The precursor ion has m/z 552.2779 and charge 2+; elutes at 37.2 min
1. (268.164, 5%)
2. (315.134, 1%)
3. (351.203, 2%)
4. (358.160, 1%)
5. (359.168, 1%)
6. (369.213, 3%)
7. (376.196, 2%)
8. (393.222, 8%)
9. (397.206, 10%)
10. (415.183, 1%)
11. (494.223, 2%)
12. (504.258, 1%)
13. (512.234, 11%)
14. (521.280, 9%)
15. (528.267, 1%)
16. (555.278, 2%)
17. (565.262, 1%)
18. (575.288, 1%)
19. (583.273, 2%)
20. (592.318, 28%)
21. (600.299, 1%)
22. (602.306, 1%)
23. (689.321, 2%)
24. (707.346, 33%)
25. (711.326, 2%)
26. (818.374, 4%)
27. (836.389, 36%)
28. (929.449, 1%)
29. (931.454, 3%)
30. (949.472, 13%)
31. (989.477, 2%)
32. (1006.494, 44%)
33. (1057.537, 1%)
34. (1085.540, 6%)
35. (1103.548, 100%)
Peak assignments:
1103.548 → p
1006.494 → y9
836.389 → y7
707.346 → y6
592.318 → y5
949.472 → y8
512.234 → b5
397.206 → b4
521.280 → y4
393.222 → y3
268.164 → b3
818.374 → y7-H2O
369.213 → a4
931.454 → y8-H2O
494.223 → b5-H2O
555.278 → a6
989.477 → y9-NH3
711.326 → b7
376.196 → y3-NH3
583.273 → b6
415.183 → int(GLED)
358.160 → int(LED)
504.258 → y4-NH3
565.262 → b6-H2O
575.288 → y5-NH3
Suggested sequence: PGLEDAQFAR, 99%
Formula: C48H74N14O16
Calculated monoisotopic mass: 1102.5407 Da
Matched intensity: 94%
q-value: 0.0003
From protein: Methylenetetrahydrofolate--tRNA-(uracil-5-)-methyltransferase TrmFO (trmFO, Q9A566)
Species: Caulobacter vibrioides
Observed mass: 1102.541 Da
Termini: one end was not made by the enzyme

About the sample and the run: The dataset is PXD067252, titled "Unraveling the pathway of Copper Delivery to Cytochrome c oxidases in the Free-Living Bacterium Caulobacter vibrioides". The sample material stems from Caulobacter vibrioides NA1000. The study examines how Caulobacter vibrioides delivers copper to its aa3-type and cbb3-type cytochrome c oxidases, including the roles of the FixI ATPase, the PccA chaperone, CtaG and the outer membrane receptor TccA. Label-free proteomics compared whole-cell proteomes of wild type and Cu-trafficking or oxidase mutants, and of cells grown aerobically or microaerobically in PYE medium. Sample details: strain: NA1000; material: whole cells. Protein digestion was performed with trypsin. Tandem mass spectra were obtained on timsTOF Pro.